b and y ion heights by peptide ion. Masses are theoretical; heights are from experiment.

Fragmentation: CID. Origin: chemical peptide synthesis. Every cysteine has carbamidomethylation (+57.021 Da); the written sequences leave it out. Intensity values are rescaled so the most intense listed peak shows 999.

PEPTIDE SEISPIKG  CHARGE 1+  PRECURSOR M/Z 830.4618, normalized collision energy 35
317.22 30 y3+
330.17 30 b3+
414.27 999 y4+
417.20 80 b4+
501.30 450 y5+
514.25 210 b5+
614.39 679 y6+
627.33 410 b6+
755.43 150 b7+

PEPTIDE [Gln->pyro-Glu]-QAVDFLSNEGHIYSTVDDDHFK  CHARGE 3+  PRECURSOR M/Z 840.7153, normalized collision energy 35
282.14 40 b3+
294.18 20 y2+
331.15 20 y5++
388.66 50 y6++
397.17 230 b4+
431.24 50 y3+
438.20 30 y7++
488.72 70 y8++
532.24 50 y9++
544.24 240 b5+
546.27 80 y4+
591.26 30 b11++
613.77 40 y10++
647.81 50 b12++
657.32 210 b6+
661.29 100 y5+
670.31 100 y11++
729.34 60 b13++
738.84 60 y12++
744.36 70 b7+
767.35 140 y13++
772.85 60 b14++
776.32 150 y6+
823.38 340 b15++
831.87 350 y14++
858.40 40 b8+
872.91 50 b16++
875.39 60 y7+
888.89 240 y15++
930.43 30 b17++
932.41 999 y16++
976.44 50 y8+
987.44 50 b9+
987.94 40 b18++
988.95 659 y17++
1044.46 60 b10+
1045.45 40 b19++
1062.49 210 y18++
1063.47 220 y9+
1113.98 40 b20++
1120.00 230 y19++
1169.53 20 y20++
1181.52 20 b11+
1187.52 60 b21++
1205.05 30 y21++
1226.53 50 y10+
1294.61 90 b12+
1339.62 20 y11+
1457.67 20 b13+
1476.68 40 y12+

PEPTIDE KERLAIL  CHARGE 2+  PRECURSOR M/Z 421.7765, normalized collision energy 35
132.10 70 y1+
245.19 90 y2+
299.69 40 b5++
356.23 999 b6++
527.33 30 b4+
585.41 100 y5+
598.37 140 b5+
711.45 190 b6+
714.45 250 y6+

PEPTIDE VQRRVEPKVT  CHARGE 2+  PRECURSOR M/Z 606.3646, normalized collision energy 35
228.13 21 b2+
320.21 21 b5++
347.23 42 y3+
384.24 42 b3+
384.73 937 b6++
433.25 62 b7++
444.28 770 y4+
492.80 42 y8++
497.30 999 b8++
540.34 125 b4+
546.84 937 b9++
556.83 354 y9++
573.32 83 y5+
639.40 375 b5+
768.45 791 b6+
828.49 125 y7+
865.50 42 b7+

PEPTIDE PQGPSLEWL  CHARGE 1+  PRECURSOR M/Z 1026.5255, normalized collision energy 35
318.18 20 y2+
380.19 20 b4+
447.22 20 y3+
467.22 50 b5+
560.31 100 y4+
580.31 250 b6+
647.34 20 y5+
709.35 919 b7+
744.39 430 y6+
801.41 909 y7+
895.43 999 b8+
929.47 40 y8+

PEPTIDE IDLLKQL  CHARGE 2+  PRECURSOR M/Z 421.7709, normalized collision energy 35
132.10 160 y1+
229.12 549 b2+
260.16 70 y2+
292.19 10 b5++
307.72 90 y5++
342.20 400 b3+
356.22 250 b6++
365.23 290 y6++
388.26 310 y3+
455.29 170 b4+
501.34 340 y4+
583.38 100 b5+
614.42 999 y5+
711.44 390 b6+
729.45 240 y6+

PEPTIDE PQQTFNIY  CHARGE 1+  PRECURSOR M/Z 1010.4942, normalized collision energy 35
354.18 140 b3+
455.22 50 b4+
602.29 100 b5+
716.34 200 b6+
785.38 60 y6+
829.42 999 b7+

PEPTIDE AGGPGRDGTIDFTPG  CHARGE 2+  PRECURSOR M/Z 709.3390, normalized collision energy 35
274.14 60 y3+
496.26 20 b6+
499.24 20 b11++
536.24 30 y5+
572.77 60 b12++
611.29 30 b7+
616.80 20 y12++
623.30 659 b13++
645.31 60 y13++
649.32 20 y6+
668.31 10 b8+
671.82 30 b14++
673.82 30 y14++
769.36 20 b9+
882.44 160 b10+
997.47 90 b11+
1144.54 170 b12+
1245.59 999 b13+

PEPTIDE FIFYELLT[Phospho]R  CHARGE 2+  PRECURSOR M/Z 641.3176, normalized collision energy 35
261.16 300 b2+
356.13 70 y2+
408.23 220 b3+
437.71 10 y6++
469.22 160 y3+
511.24 220 y7++
567.78 40 y8++
571.29 210 b4+
582.30 200 y4+
700.33 90 b5+
711.34 140 y5+
813.42 120 b6+
874.41 310 y6+
926.50 90 b7+
1021.48 999 y7+

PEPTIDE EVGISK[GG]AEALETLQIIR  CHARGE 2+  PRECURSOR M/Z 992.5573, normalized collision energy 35
288.20 40 y2+
399.22 20 b4+
401.29 240 y3+
486.26 20 b5+
500.26 40 b9++
529.35 390 y4+
628.86 10 y11++
642.43 240 y5+
671.85 40 b12++
728.39 120 b6+
743.48 649 y6+
749.93 90 y12++
793.45 350 y13++
799.43 120 b7+
848.96 20 b15++
849.99 70 y14++
872.52 819 y7+
878.50 410 y15++
905.50 10 b16++
928.47 290 b8+
985.60 260 y8+
999.51 20 b9+
1056.64 769 y9+
1112.59 190 b10+
1185.68 779 y10+
1241.64 130 b11+
1256.72 999 y11+
1342.68 60 b12+
1455.77 120 b13+
1498.86 160 y12+
1583.83 70 b14+
1585.89 280 y13+
1696.91 70 b15+
1756.00 10 y15+
1810.00 80 b16+

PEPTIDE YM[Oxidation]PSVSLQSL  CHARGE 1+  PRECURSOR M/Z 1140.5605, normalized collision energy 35
547.31 20 y5+
594.26 120 b5+
646.38 30 y6+
681.29 60 b6+
794.38 150 b7+
830.46 999 y8+
922.43 210 b8+
1009.47 160 b9+

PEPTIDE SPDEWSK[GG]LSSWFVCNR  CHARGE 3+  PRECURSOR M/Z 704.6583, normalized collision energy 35
274.63 50 y4++
289.16 70 y2+
300.12 60 b3+
348.17 60 y5++
429.16 200 b4+
441.21 150 y6++
449.19 579 y3+
472.71 30 b7++
484.72 80 y7++
528.24 120 y8++
529.25 110 b8++
548.26 999 y4+
572.77 90 b9++
584.78 70 y9++
615.24 440 b5+
616.28 210 b10++
695.33 929 y5+
709.32 30 b11++
749.37 320 y11++
782.86 240 b12++
832.39 150 b13++
842.41 260 y12++
881.41 390 y6+
906.93 60 y13++
912.41 20 b14++
944.41 120 b7+
964.44 290 y14++
968.44 310 y7+
969.43 190 b15++
1055.47 220 y8+
1057.49 230 b8+
1144.53 90 b9+
1168.56 30 y9+
1231.56 60 b10+
1417.64 20 b11+